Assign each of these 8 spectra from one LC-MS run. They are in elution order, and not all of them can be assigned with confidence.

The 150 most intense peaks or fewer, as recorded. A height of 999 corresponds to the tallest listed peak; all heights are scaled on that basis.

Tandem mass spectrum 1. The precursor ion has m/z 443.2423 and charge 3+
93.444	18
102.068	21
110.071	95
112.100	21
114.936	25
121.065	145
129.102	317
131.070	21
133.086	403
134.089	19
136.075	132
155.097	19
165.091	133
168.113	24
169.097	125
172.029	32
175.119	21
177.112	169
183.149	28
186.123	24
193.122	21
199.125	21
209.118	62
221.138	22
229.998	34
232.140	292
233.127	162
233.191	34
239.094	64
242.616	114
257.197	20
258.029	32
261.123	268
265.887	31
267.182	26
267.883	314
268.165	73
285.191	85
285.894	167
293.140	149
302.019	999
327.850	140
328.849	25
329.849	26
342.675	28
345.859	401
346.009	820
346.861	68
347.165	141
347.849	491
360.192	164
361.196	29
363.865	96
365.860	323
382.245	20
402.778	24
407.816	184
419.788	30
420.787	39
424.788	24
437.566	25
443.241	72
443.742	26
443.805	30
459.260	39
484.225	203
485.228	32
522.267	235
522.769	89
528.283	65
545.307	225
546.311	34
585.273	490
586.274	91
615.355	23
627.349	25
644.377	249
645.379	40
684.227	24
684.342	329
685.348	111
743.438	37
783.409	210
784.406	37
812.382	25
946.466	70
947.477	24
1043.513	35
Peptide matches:
  KGVPYVVTHDGR [99%]
Ion assignments:
- imm. H, 110.071
- imm. Y, 136.075
- b(2)-18, 168.113
- b(2)-17, 169.097
- y(1), 175.119
- b(2), 186.123
- y(2), 232.140
- y(4)^2, 242.616
- a(3), 257.197
- b(3)-18, 267.182
- b(3)-17, 268.165
- b(3), 285.191
- y(5)^2, 293.140
- y(6)^2, 342.675
- y(3), 347.165
- int(VPY), 360.192
- int(VPY) iso1, 361.196
- b(4), 382.245
- precursor-17^3, 437.566
- precursor^3, 443.241
- int(VPYV), 459.260
- y(4), 484.225
- y(4) iso1, 485.228
- y(9)^2, 522.267
- y(9)^2 iso1, 522.769
- b(5)-17, 528.283
- b(5), 545.307
- b(5) iso1, 546.311
- y(5), 585.273
- y(5) iso1, 586.274
- b(6)-17, 627.349
- b(6), 644.377
- b(6) iso1, 645.379
- y(6), 684.342
- y(6) iso1, 685.348
- b(7), 743.438
- y(7), 783.409
- y(7) iso1, 784.406
- y(8), 946.466
- y(8) iso1, 947.477

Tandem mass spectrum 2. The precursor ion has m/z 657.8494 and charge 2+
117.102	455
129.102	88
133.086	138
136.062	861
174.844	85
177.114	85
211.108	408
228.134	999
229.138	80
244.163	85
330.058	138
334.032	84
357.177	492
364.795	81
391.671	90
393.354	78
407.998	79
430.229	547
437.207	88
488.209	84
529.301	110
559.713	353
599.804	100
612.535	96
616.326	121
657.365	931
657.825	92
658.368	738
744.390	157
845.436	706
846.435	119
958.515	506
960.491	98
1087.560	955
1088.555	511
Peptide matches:
  VQEITQSVGPEK [99%]
Ion assignments:
- y(1)-18, 129.102
- b(2)-17, 211.108
- b(2), 228.134
- b(2) iso1, 229.138
- b(3), 357.177
- y(4), 430.229
- y(5), 529.301
- y(11)-17^2, 599.804
- y(6), 616.326
- y(7), 744.390
- y(8), 845.436
- y(8) iso1, 846.435
- y(9), 958.515
- y(10), 1087.560
- y(10) iso1, 1088.555

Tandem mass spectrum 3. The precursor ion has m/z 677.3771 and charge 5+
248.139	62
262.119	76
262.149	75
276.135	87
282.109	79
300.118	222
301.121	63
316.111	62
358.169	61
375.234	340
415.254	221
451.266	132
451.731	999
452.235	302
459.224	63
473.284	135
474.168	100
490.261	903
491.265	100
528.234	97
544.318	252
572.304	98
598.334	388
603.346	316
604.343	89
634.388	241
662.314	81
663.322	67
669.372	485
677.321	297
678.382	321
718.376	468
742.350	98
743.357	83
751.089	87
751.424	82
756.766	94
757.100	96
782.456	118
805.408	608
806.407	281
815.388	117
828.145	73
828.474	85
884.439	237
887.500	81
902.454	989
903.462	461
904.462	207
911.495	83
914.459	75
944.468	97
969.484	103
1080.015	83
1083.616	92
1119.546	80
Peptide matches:
  QFVESEKLPVIKPLPLHLESPVPSDIDISR [90%]
Ion assignments:
- a(2), 248.139
- y(2), 262.149
- b(2), 276.135
- int(PSD-18), 282.109
- int(PSD), 300.118
- int(PSD) iso1, 301.121
- y(3), 375.234
- y(8)^2, 451.731
- y(8)^2 iso1, 452.235
- y(4), 490.261
- y(4) iso1, 491.265
- y(5), 603.346
- y(6), 718.376
- y(7), 805.408
- y(7) iso1, 806.407
- y(8)-18, 884.439
- y(8), 902.454
- y(8) iso1, 903.462
- y(8) iso2, 904.462
- b(8)-17, 944.468

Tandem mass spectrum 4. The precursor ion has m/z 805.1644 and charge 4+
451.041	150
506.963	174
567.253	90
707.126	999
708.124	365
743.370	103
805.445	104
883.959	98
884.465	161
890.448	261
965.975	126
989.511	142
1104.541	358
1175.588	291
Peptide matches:
  ILKDEGSKDVDVGEPIAYIADVDDDLATIK [60%]
Ion assignments:
- b(14)^2, 743.370
- b(17)^2, 883.959
- b(17)^2 iso1, 884.465
- y(8), 890.448
- y(9), 989.511
- y(10), 1104.541
- y(11), 1175.588

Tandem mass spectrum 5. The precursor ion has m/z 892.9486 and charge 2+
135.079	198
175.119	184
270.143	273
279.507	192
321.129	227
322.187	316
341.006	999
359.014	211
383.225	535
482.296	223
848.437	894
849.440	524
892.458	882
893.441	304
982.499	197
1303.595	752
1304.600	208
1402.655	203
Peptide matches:
  TPALVFEYVDNVDFR [90%]
Ion assignments:
- y(1), 175.119
- b(3), 270.143
- y(2), 322.187
- b(4), 383.225
- b(5), 482.296
- y(10), 1303.595
- y(10) iso1, 1304.600
- y(11), 1402.655

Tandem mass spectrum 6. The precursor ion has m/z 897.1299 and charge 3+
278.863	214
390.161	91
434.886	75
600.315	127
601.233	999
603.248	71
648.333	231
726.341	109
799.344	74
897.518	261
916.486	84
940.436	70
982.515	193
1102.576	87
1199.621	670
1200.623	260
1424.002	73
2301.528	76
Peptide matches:
  STNSPAPAPPQELTVPWDDIEALLK [60%]
Ion assignments:
- b(4), 390.161
- y(10)^2, 600.315
- b(8), 726.341
- y(8), 916.486
- y(17)^2, 982.515
- y(9), 1102.576
- y(10), 1199.621
- y(10) iso1, 1200.623

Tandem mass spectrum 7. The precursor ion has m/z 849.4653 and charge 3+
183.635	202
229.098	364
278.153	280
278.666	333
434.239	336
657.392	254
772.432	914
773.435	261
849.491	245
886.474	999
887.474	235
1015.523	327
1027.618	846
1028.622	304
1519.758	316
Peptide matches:
  VPIALYVSLAPMYLENPLQGVMK [90%]
Ion assignments:
- int(PM), 229.098
- y(2), 278.153
- y(4), 434.239
- b(6), 657.392
- y(7), 772.432
- y(7) iso1, 773.435
- y(8), 886.474
- y(8) iso1, 887.474
- y(9), 1015.523
- b(10), 1027.618
- b(10) iso1, 1028.622
- y(13), 1519.758

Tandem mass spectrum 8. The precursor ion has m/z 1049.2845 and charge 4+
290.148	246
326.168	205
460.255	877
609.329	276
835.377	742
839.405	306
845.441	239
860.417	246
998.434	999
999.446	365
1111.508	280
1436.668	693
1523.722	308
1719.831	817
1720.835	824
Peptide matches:
  AAFVAIGNTYGFLTPNLWAEQPLPVSPLDIYSDEASAQK [60%]
Ion assignments:
- b(3), 290.148
- int(PLD), 326.168
- b(5), 460.255
- y(8), 835.377
- b(9), 845.441
- y(16)^2, 860.417
- y(9), 998.434
- y(9) iso1, 999.446
- y(10), 1111.508
- y(13), 1436.668
- y(14), 1523.722
- y(16), 1719.831
- y(16) iso1, 1720.835

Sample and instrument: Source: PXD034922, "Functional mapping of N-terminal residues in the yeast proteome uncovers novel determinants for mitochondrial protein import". The sample originates from Saccharomyces cerevisiae. The study tests whether N-terminal acetyltransferases NatA, NatB and NatC bind translating ribosomes that make specific sets of proteins, especially mitochondrial precursors for NatC. Protein A-tagged catalytic subunits (Ard1p, Nat3p, Mak3p) were immunoprecipitated by selective translating ribosome affinity purification, with an untagged strain as control. Co-purified proteins were identified by label-free LC-MS/MS in two independent experiments. Recorded for this sample: strain: BY4741; material: cells; genotype: ARD1-protein A tagged; treatment: bait Ard1p (NatA); extract: IgG affinity purification of translating ribosomes (sel-TRAP). The peptides come from proteins digested with trypsin. Setup: Q Exactive, HCD.